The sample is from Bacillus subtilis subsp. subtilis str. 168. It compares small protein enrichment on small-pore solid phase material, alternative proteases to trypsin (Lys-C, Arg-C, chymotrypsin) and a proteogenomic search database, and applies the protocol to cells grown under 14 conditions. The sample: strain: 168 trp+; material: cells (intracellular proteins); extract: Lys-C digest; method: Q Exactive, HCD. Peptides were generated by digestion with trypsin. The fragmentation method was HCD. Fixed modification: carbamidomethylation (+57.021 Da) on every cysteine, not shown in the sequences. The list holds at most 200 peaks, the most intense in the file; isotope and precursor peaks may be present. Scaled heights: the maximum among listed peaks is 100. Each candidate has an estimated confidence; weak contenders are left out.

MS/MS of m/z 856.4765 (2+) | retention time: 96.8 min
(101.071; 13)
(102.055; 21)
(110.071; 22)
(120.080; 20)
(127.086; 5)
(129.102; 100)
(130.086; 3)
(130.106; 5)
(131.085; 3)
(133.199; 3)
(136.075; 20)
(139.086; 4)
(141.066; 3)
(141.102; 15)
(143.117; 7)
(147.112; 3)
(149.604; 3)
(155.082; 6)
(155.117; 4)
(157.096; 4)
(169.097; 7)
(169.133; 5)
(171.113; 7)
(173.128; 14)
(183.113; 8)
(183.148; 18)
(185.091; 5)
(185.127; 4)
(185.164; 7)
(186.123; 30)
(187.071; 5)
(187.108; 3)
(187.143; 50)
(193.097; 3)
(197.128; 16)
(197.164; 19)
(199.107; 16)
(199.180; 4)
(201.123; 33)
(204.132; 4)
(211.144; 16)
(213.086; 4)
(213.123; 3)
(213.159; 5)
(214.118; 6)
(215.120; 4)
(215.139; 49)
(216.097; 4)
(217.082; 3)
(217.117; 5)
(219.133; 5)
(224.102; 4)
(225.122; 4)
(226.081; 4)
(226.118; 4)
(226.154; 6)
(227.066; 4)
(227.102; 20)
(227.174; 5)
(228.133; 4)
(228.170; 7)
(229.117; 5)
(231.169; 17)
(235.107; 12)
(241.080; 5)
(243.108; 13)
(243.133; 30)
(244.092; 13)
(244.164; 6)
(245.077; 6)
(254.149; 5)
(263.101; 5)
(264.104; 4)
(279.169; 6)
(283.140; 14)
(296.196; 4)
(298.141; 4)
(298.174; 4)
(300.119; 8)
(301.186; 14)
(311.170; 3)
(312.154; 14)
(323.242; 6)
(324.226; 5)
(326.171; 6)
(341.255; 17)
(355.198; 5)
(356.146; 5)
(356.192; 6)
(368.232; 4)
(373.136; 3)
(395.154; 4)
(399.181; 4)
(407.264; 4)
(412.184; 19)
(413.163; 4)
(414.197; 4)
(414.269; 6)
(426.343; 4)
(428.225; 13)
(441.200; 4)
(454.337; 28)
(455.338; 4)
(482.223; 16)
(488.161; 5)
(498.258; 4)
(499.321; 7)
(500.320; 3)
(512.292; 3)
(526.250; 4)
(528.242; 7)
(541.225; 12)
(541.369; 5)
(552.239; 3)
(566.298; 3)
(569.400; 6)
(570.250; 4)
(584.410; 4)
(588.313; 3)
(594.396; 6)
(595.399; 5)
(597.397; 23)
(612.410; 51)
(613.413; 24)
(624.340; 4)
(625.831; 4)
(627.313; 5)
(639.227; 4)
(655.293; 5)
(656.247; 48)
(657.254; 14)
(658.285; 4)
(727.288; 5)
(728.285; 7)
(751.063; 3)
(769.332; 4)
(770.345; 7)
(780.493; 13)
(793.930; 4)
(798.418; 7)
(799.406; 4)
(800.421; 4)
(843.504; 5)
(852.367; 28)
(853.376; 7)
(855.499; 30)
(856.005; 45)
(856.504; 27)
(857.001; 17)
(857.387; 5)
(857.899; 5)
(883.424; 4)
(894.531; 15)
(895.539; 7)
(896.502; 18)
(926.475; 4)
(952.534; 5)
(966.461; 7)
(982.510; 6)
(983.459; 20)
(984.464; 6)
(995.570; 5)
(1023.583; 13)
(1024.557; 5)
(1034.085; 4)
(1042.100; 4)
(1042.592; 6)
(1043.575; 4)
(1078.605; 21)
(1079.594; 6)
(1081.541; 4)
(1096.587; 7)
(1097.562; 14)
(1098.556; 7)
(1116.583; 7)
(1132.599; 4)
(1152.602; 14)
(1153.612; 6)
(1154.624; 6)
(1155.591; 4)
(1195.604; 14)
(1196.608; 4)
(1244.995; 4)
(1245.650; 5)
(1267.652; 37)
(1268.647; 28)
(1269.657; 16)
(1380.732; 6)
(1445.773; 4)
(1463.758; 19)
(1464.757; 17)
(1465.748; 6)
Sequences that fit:
  KVIISAPANEEDITIV | confident, 99%
Mods: none; Chemical formula: C76H130N18O26; Calculated mass: 1710.9404 Da; Intensity explained: 22%; Backbone bonds with an ion: 12 of 15; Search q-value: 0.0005; Protein: Glyceraldehyde-3-phosphate dehydrogenase 1 (gapA, P09124); Protein's organism: Bacillus subtilis; Measured neutral mass: 1710.938 Da; Specificity: one end was not made by the enzyme; Order taken from the database: K1-V2, P7-A8, I15-V16
Fragment ions:
mz,ion
102.055,Imm-E
211.144,b2-NH3
213.159,y2-H2O
228.170,b2
231.169,y2
323.242,b3-H2O
324.226,b3-NH3
341.255,b3
426.343,a4
454.337,b4
455.338,b4 isotope
512.292,b10^2+
541.369,b5
584.410,a6
594.396,b6-H2O
595.399,b6-H2O isotope
612.410,b6
613.413,b6 isotope
780.493,b8
894.531,b9
895.539,b9 isotope
1023.583,b10
1152.602,b11
1153.612,b11 isotope
1154.624,b11 2nd isotope
1267.652,b12
1268.647,b12 isotope
1269.657,b12 2nd isotope
1380.732,b13
1463.758,b14-H2O
1464.757,b14-H2O isotope
1465.748,b14-H2O 2nd isotope